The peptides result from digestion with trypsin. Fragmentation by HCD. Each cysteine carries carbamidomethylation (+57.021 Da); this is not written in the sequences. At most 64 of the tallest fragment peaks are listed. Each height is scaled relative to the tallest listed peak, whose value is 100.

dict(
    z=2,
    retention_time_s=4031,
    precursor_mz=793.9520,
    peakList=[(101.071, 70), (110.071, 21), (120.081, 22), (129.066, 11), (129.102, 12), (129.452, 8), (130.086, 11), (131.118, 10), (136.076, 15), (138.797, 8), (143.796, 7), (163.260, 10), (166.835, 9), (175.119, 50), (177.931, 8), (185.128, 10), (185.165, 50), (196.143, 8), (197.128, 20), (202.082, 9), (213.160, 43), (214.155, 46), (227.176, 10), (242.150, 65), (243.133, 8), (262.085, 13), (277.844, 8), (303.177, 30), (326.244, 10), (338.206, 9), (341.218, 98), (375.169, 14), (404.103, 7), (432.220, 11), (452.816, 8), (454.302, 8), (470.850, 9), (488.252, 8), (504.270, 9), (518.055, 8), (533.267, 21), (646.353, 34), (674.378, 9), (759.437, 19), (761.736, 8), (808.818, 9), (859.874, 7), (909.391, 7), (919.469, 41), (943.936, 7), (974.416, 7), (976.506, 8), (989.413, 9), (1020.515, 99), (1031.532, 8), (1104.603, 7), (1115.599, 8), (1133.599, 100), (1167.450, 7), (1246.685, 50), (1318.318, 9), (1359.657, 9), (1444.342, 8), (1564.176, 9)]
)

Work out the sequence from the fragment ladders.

Precursor neutral mass is 1585.889 Da (m/z 793.9520, charge state 2+).

The y series is read from the C-terminus and starts from water plus a proton (19.018):
y1 175.119: +156.101 = R
y2 303.177: +128.058 = Q
y3 432.220: +129.043 = E
y4 533.267: +101.047 = T
y5 646.353: +113.086 = L/I
y6 759.437: +113.084 = L/I
y7 919.469: +160.032 = C(+57.02)
y8 1020.515: +101.046 = T
y9 1133.599: +113.084 = L/I
y10 1246.685: +113.086 = L/I
Gap from the last y ion to MH+: 340.21 = residues left unassigned

b ladder from the N-terminus, baseline proton = 1.007:
b2 213.160: +212.153 = a gap consistent with L/I + V
b3 341.218: +128.058 = Q
b4 454.302: +113.084 = L/I

From these steps alone: [212.153]QLLTCLLTEQR. L stands for leucine or isoleucine, which have the same mass.

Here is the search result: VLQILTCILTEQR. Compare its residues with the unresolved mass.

VL weighs 212.152, for the gap of 212.153.
Its calculated mass is 1585.886 Da, and the precursor gives 1585.889.

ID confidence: secure
Matched peaks:
* 101.071 = imm Q
* 175.119 = y1
* 185.165 = a2
* 213.160 = b2
* 214.155 = internal LQ-CO
* 227.176 = internal IL
* 242.150 = internal LQ
* 262.085 = internal TC
* 303.177 = y2
* 341.218 = b3
* 375.169 = internal LTC
* 432.220 = y3
* 454.302 = b4
* 488.252 = internal ILTC
* 533.267 = y4
* 646.353 = y5
* 759.437 = y6
* 919.469 = y7
* 1020.515 = y8
* 1133.599 = y9
* 1246.685 = y10